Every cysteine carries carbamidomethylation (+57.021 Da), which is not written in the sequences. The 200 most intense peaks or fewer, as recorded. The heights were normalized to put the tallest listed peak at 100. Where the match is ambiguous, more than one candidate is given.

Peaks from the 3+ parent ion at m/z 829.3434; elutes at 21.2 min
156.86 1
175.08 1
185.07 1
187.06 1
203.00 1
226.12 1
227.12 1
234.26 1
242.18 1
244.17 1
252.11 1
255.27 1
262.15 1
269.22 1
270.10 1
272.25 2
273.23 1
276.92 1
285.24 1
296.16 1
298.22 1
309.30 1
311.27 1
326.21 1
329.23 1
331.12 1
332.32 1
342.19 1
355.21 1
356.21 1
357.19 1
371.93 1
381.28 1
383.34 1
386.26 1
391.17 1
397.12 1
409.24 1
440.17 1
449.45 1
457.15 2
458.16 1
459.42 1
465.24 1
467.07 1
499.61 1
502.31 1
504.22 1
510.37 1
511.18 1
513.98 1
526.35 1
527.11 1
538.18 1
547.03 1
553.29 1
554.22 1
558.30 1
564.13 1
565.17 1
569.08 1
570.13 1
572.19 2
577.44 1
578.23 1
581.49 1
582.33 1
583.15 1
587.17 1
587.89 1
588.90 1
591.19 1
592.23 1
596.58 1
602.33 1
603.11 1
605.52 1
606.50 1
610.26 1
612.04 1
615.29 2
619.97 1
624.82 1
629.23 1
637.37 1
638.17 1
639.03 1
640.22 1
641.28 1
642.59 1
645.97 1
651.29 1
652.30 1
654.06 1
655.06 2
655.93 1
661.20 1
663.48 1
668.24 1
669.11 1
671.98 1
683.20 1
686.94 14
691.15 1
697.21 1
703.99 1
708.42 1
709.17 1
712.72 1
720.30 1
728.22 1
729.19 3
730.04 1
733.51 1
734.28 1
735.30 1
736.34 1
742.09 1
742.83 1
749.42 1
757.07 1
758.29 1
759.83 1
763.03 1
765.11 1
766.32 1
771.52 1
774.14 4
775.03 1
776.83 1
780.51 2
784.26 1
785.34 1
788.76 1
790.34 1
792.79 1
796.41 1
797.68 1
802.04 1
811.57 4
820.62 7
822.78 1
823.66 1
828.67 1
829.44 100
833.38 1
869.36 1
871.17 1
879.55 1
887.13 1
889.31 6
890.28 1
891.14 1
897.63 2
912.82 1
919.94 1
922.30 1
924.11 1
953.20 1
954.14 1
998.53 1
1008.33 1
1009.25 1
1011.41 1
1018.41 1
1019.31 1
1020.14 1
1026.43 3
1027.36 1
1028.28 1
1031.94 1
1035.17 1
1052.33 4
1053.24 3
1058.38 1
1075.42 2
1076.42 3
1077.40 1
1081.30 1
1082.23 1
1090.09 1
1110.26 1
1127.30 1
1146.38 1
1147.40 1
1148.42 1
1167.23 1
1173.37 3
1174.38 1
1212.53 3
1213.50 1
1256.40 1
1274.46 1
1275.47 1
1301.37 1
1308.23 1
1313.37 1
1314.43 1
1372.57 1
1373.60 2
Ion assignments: 175.08 (y1+) | 272.25 (y2+) | 457.15 (y4+) | 572.19 (y5+) | 686.94 (y6+) | 774.14 (y7+) | 889.31 (y8+) | 1052.33 (y9+) | 1212.53 (y10+) | 1313.37 (y11+) | 610.26 (b6+) | 697.21 (b7+) | 784.26 (b8+) | 1026.43 (b10+) | 513.98 (b10++) | 1173.37 (b11+) | 1274.46 (b12+) | 458.16 (y4+ isotope) | 775.03 (y7+ isotope) | 890.28 (y8+ isotope) | 1027.36 (b10+ isotope) | 1053.24 (y9+ isotope) | 1174.38 (b11+ isotope) | 1213.50 (y10+ isotope) | 1275.47 (b12+ isotope) | 1314.43 (y11+ isotope)
Hits:
1. GSQVTHSSLEM(ox)TCYDSDDANPR (very strong, 99%)
Mods: oxidation on M11
Theoretical neutral mass: 2485.0122 Da
Precursor error: -1.5 ppm
Explained intensity: 20%
Cleavages seen: 14 of 21
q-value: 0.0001
From protein: Neuron navigator 1 (NAV1, Q8NEY1)
Taxon: Homo sapiens

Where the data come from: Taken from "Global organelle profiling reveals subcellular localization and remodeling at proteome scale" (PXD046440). The study's record names Homo sapiens and Human coronavirus OC43. Sample conditions: strain: HEK293; material: cells. Protein digestion was performed with trypsin. Run on Orbitrap Fusion Lumos, fragmented with HCD. Fragment tolerance: 0.5 m/z.